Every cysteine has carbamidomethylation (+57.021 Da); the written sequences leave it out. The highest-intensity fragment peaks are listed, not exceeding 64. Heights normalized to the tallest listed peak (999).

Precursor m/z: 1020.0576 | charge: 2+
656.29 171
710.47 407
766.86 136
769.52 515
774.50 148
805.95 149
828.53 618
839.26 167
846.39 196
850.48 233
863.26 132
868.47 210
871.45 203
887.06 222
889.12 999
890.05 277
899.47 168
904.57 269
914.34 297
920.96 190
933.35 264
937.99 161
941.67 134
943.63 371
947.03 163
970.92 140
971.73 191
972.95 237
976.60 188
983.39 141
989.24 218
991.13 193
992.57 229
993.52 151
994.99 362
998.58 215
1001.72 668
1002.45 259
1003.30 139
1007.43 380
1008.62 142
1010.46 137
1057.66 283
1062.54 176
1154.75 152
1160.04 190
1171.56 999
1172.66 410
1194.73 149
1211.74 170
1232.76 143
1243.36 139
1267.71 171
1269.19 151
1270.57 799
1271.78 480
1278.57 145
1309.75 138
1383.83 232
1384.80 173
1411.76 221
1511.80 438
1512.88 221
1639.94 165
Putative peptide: LVTDVGALVNNDPDVGSLLK (near certain)
Formula: C89H151N23O31
Calculated mass: 2038.0946 Da
Error: +2.9 ppm
Explained intensity: 36%
Cleavages seen: 8 of 19
Source protein: Alpha-1,4 glucan phosphorylase (KP509_31G037900, A0A8T2QYJ5)
Organism: Ceratopteris richardii
What each peak is: y8 (828.53) | y9 (943.63) | y10 (1057.66) | y11 (1171.56) | y12 (1270.57) | y13 (1383.83) | y15 (1511.80) | y16^2 (805.95) | b7 (656.29) | b8 (769.52) | b9 (868.47) | b12 (1211.74) | b9-H2O (850.48) | b12-NH3 (1194.73) | y11 M+1 (1172.66) | y13 M+1 (1384.80) | y15 M+1 (1512.88)

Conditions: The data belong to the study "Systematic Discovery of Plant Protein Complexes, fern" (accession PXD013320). The sample was sourced from Ceratopteris richardii. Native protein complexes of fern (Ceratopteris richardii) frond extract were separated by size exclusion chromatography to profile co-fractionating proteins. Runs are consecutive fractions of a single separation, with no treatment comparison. The sample: run type: fraction series; material: frond extract; extract: native extract, size exclusion chromatography. Cleavage enzyme: trypsin. Mass spectrometer: Orbitrap Fusion. Low-resolution MS/MS; allow 0.5 m/z on fragment masses.